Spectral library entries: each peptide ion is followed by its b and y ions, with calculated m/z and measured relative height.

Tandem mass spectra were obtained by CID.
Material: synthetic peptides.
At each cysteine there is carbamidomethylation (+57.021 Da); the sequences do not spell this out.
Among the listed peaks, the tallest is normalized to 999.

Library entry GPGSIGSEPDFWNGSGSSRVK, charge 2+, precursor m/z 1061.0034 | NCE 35
BEGIN PEAKS
412.219[20] b5
556.273[41] b7
612.810[20] y11(2+)
633.368[61] y6
670.323[20] y12(2+)
685.315[102] b8
718.849[102] y13(2+)
720.400[41] y7
777.421[143] y8
783.371[20] y14(2+)
826.887[41] y15(2+)
855.398[122] y16(2+)
891.464[163] y9
897.395[285] b10
911.940[143] y17(2+)
938.416[82] b19(2+)
955.456[163] y18(2+)
983.966[204] y19(2+)
987.951[184] b20(2+)
1032.493[184] y20(2+)
1044.463[61] b11
1077.544[163] y10
1224.612[571] y11
1230.543[41] b12
1339.639[41] y12
1344.585[20] b13
1401.607[41] b14
1436.692[999] y13
1565.734[102] y14
1652.766[61] y15
1709.788[184] y16
1822.872[20] y17
END PEAKS

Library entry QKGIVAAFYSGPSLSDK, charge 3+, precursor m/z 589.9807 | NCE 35
BEGIN PEAKS
262.140[51] y2
299.190[25] b6(2+)
323.674[101] y6(2+)
334.708[89] b7(2+)
349.172[152] y3
352.185[25] y7(2+)
395.701[164] y8(2+)
408.242[316] b8(2+)
427.266[13] b4
462.256[89] y4
477.232[405] y9(2+)
489.774[822] b9(2+)
526.335[139] b5
533.290[999] b10(2+)
549.288[51] y5
550.767[190] y10(2+)
561.801[632] b11(2+)
597.372[25] b6
610.327[25] b12(2+)
621.804[38] y12(2+)
646.341[557] y6
653.843[63] b13(2+)
668.409[139] b7
671.338[38] y13(2+)
703.362[809] y7
710.385[101] b14(2+)
727.880[51] y14(2+)
753.901[76] b15(2+)
756.391[25] y15(2+)
790.394[784] y8
811.415[114] b16(2+)
815.477[228] b8
820.438[164] y16(2+)
953.457[253] y9
978.541[51] b9
1065.573[13] b10
1100.526[38] y10
1122.594[25] b11
END PEAKS

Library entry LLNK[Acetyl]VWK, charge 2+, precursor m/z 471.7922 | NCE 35
BEGIN PEAKS
147.113[30] y1
227.175[200] b2
333.192[170] y2
341.218[20] b3
358.708[40] y5(2+)
415.250[60] y6(2+)
432.261[80] y3
511.324[50] b4
602.366[80] y4
610.392[90] b5
716.409[999] y5
796.472[90] b6
829.493[100] y6
END PEAKS

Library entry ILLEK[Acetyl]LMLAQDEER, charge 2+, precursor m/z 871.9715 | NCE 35
BEGIN PEAKS
304.162[40] y2
433.204[60] y3
469.302[30] b4
548.231[270] y4
637.824[30] y10(2+)
639.408[180] b5
676.290[490] y5
702.345[20] y11(2+)
720.394[10] b12(2+)
747.327[999] y6
752.492[300] b6
758.887[160] y12(2+)
815.429[10] y13(2+)
860.411[460] y7
883.532[280] b7
991.451[490] y8
996.616[539] b8
1067.653[400] b9
1104.535[300] y9
1195.712[140] b10
1274.641[110] y10
1310.739[50] b11
1403.683[70] y11
1439.781[40] b12
1516.768[30] y12
1568.824[40] b13
END PEAKS

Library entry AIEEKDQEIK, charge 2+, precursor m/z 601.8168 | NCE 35
BEGIN PEAKS
185.128[164] b2
260.197[639] y2
314.171[98] b3
380.714[33] y6(2+)
389.239[65] y3
443.214[164] b4
445.235[115] y7(2+)
472.222[16] b8(2+)
509.756[639] y8(2+)
517.298[524] y4
566.298[147] y9(2+)
571.309[115] b5
632.325[573] y5
686.336[540] b6
760.420[606] y6
814.394[115] b7
889.463[737] y7
943.437[999] b8
1018.505[868] y8
1056.521[442] b9
END PEAKS

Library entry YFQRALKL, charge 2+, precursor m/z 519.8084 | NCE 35
BEGIN PEAKS
260.197[160] y2
311.139[90] b2
364.742[30] y6(2+)
373.281[40] y3
390.214[30] b6(2+)
438.277[110] y7(2+)
439.198[40] b3
444.318[30] y4
454.261[290] b7(2+)
595.299[60] b4
600.419[70] y5
666.336[100] b5
728.478[230] y6
779.420[999] b6
875.546[20] y7
907.515[50] b7
END PEAKS

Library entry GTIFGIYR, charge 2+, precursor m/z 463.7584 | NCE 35
BEGIN PEAKS
159.076[50] b2
175.119[30] y1
272.160[120] b3
328.182[30] y5(2+)
338.182[190] y2
384.724[599] y6(2+)
419.229[370] b4
435.248[60] y7(2+)
451.266[120] y3
476.250[40] b5
508.288[999] y4
589.334[100] b6
655.356[979] y5
752.398[40] b7
768.440[190] y6
END PEAKS

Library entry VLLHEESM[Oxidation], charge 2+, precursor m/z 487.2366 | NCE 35
BEGIN PEAKS
166.053[761] y1
213.160[309] b2
253.085[809] y2
326.244[24] b3
381.160[452] y6(2+)
382.128[95] y3
404.714[285] b7(2+)
437.702[285] y7(2+)
463.303[476] b4
511.170[48] y4
592.345[95] b5
648.229[166] y5
721.388[595] b6
761.313[738] y6
808.420[999] b7
874.398[71] y7
END PEAKS

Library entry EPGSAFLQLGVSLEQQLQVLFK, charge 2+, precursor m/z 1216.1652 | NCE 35
BEGIN PEAKS
407.265[130] y3
442.193[20] b5
506.334[90] y4
589.262[20] b6
634.392[70] y5
702.346[50] b7
747.476[70] y6
830.404[60] b8
865.496[10] y15(2+)
875.535[90] y7
922.038[20] y16(2+)
943.488[150] b9
995.572[30] y17(2+)
1000.510[50] b10
1003.594[180] y8
1031.091[10] y18(2+)
1099.578[230] b11
1103.118[70] y20(2+)
1132.636[300] y9
1151.644[70] y21(2+)
1186.610[70] b12
1245.720[170] y10
1299.694[50] b13
1332.752[999] y11
1428.737[50] b14
1431.821[180] y12
1488.842[879] y13
1556.796[30] b15
1601.926[390] y14
1684.854[20] b16
1729.985[210] y15
1797.938[30] b17
1843.069[100] y16
1925.997[20] b18
1990.137[40] y17
END PEAKS

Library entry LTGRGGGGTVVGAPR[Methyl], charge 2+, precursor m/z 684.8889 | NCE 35
BEGIN PEAKS
215.139[20] b2
272.160[80] b3
286.187[120] y2
357.224[40] y3
379.201[30] b9(2+)
414.246[250] y4
428.262[210] b4
442.751[110] y10(2+)
471.262[50] y11(2+)
478.270[10] b11(2+)
485.283[40] b5
506.780[40] b12(2+)
513.314[240] y5
542.305[40] b6
549.312[70] y12(2+)
577.823[200] y13(2+)
590.825[240] b14(2+)
599.326[60] b7
612.383[140] y6
628.347[90] y14(2+)
656.347[350] b8
713.430[90] y7
757.395[70] b9
770.452[100] y8
827.473[150] y9
856.464[180] b10
884.495[190] y10
941.516[999] y11
955.532[200] b11
1012.553[130] b12
1083.591[939] b13
1097.617[480] y12
1180.643[130] b14
END PEAKS

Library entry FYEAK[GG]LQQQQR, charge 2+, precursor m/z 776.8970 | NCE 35
BEGIN PEAKS
303.178[120] y2
311.139[150] b2
431.236[360] y3
433.724[10] b6(2+)
440.182[120] b3
497.753[10] b7(2+)
511.219[100] b4
521.791[80] y7(2+)
557.310[150] y8(2+)
559.295[719] y4
621.831[380] y9(2+)
625.812[20] b9(2+)
687.353[939] y5
689.841[30] b10(2+)
703.363[90] y10(2+)
753.357[559] b5
800.437[999] y6
866.441[480] b6
994.499[360] b7
1042.575[380] y7
1113.612[400] y8
1122.558[200] b8
1242.655[70] y9
1250.616[120] b9
1378.675[170] b10
1405.718[10] y10
END PEAKS

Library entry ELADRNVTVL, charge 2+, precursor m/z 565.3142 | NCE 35
BEGIN PEAKS
231.170[170] y2
243.134[110] b2
332.218[60] y3
399.709[20] b7(2+)
429.198[20] b4
431.286[20] y4
444.251[50] y8(2+)
450.233[150] b8(2+)
499.767[999] b9(2+)
500.793[20] y9(2+)
545.329[20] y5
585.299[30] b5
699.342[20] b6
798.410[180] b7
816.457[30] y7
887.495[160] y8
899.458[240] b8
998.527[60] b9
1000.579[100] y9
END PEAKS

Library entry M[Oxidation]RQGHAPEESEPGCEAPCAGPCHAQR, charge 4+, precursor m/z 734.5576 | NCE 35
BEGIN PEAKS
299.477[30] y8(3+)
303.178[10] y2
304.144[10] b2
313.645[50] b5(2+)
349.164[90] b6(2+)
374.215[40] y3
384.682[30] y6(2+)
413.193[30] y7(2+)
432.202[20] b3
448.711[20] y8(2+)
462.211[80] b8(2+)
489.224[10] b4
505.208[10] y13(3+)
511.274[30] y4
526.733[140] b9(2+)
528.217[30] b14(3+)
556.566[220] y15(3+)
570.249[50] b10(2+)
571.232[20] b15(3+)
577.253[559] y10(2+)
594.911[50] b16(3+)
612.772[100] y11(2+)
626.283[300] b5
627.261[150] b17(3+)
628.591[30] y17(3+)
634.770[410] b11(2+)
671.304[60] y5
677.293[50] y12(2+)
680.605[40] b18(3+)
683.296[30] b12(2+)
697.320[390] b6
704.284[30] b19(3+)
711.807[80] b13(2+)
714.619[70] y19(3+)
723.291[40] b20(3+)
746.970[200] y20(3+)
757.308[30] y13(2+)
768.357[90] y6
770.649[100] y21(3+)
785.819[60] y14(2+)
791.822[70] b14(2+)
816.336[20] y22(3+)
825.378[150] y7
834.345[999] y15(2+)
835.343[440] y23(3+)
854.672[20] b23(3+)
856.344[150] b15(2+)
878.029[30] y24(3+)
891.862[350] b16(2+)
896.416[80] y8
898.867[50] y16(2+)
921.037[40] b25(3+)
930.063[10] y25(3+)
940.389[10] b17(2+)
942.383[70] y17(2+)
1006.904[100] y18(2+)
1020.404[30] b18(2+)
1052.458[40] b9
1056.446[60] y9
1071.425[30] y19(2+)
1084.433[30] b20(2+)
1119.952[170] y20(2+)
1153.499[180] y10
1155.470[70] y21(2+)
1224.536[20] y11
1268.532[90] b11
END PEAKS

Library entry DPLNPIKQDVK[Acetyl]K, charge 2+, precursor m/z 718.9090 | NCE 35
BEGIN PEAKS
317.218[20] y2
326.171[20] b3
416.287[40] y3
440.214[40] b4
499.306[10] y8(2+)
531.314[20] y4
556.327[70] y9(2+)
612.869[40] y10(2+)
645.856[10] b11(2+)
650.351[10] b6
659.372[30] y5
661.396[999] y11(2+)
787.467[30] y6
906.504[20] b8
997.604[200] y8
1021.531[50] b9
1111.647[50] y9
1120.600[30] b10
1290.705[40] b11
END PEAKS